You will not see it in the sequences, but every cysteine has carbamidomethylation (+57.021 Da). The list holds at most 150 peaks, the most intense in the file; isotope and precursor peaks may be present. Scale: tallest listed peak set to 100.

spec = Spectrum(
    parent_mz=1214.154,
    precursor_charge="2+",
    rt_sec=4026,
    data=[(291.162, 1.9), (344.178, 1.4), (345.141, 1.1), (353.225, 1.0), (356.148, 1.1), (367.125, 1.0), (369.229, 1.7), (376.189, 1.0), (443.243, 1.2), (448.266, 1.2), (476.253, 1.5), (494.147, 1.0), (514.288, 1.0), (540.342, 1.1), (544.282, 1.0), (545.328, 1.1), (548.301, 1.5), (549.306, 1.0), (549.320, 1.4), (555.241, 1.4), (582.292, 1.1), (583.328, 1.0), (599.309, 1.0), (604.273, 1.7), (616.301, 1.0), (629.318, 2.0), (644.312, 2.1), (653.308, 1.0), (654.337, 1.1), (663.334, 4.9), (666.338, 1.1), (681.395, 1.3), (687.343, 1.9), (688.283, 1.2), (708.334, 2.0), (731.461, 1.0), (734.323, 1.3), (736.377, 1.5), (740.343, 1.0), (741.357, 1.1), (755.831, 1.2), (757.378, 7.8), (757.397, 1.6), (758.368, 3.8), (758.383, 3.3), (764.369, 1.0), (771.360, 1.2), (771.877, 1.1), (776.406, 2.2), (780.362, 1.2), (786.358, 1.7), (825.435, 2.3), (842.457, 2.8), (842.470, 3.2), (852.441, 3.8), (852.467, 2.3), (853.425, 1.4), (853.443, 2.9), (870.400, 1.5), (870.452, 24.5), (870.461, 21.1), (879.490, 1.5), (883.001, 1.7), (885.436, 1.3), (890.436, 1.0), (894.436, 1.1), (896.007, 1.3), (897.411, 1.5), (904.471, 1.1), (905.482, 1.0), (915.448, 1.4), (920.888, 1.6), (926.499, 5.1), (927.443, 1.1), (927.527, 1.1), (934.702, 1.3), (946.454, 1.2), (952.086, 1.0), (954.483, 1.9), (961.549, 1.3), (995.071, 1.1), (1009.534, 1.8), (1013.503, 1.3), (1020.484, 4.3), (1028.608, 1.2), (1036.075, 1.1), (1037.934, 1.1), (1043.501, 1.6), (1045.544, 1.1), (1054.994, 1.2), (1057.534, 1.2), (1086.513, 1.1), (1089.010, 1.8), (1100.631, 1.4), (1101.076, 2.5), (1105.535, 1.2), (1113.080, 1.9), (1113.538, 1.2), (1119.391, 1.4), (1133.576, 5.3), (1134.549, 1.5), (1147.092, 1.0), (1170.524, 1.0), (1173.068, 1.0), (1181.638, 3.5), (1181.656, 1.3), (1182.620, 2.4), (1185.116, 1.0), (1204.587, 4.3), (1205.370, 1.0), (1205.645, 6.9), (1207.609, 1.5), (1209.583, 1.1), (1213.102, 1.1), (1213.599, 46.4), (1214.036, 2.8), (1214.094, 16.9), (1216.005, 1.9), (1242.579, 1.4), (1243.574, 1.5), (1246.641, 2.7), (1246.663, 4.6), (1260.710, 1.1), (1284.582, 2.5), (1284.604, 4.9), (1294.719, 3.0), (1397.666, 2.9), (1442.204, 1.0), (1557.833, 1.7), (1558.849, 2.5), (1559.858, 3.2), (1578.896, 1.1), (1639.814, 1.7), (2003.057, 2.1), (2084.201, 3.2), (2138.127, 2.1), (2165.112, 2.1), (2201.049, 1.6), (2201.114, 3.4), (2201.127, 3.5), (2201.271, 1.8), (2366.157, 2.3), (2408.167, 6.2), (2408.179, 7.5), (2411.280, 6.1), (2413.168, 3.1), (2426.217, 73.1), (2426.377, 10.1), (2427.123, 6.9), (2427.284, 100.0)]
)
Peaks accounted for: 291.16 = y3 +SGK, 548.30 = y6 +TGV, 663.33 = y7 +D, 776.41 = y8 +I, 1020.48 = y10 +DE, 1133.58 = y11 +L, 1246.66 = y12 +I, 1557.83 = y15 +PTL, 2201.11 = y21, 1101.08 = y21(2+), 514.29 = b5, 629.32 = b6 +D, 757.38 = b7 +Q, 870.46 = b8 +L, 1181.64 = b11 +PTL, 1294.72 = b12 +I, 740.34 = b7-NH3, 852.44 = b8-H2O, 853.43 = b8-NH3, 842.46 = a8, 1205.65 = precursor-NH3(2+), 2427.28 = precursor, 549.31 = y6 13C, 758.38 = b7 13C, 853.44 = b8-H2O 13C, 1558.85 = y15 13C, 1559.86 = y15 13C2
Sequences that fit: {"IIAESDQLPTLILDEIDTGVSGK": "99%"}
PTMs: none
Formula: C106H179N25O39
Calculated mass: 2426.2792 Da
Share of listed intensity explained: 35%
Bond coverage: 12 of 22
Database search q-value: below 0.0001
Neutral mass: 2426.293 Da

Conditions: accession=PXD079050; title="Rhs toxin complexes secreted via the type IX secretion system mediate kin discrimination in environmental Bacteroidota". The sample comes from Chryseobacterium nematophagum. Sample details: material: culture supernatant (secreted proteins); time: overnight culture; extract: TCA precipitation. The peptides come from proteins digested with trypsin. Acquired on timsTOF HT.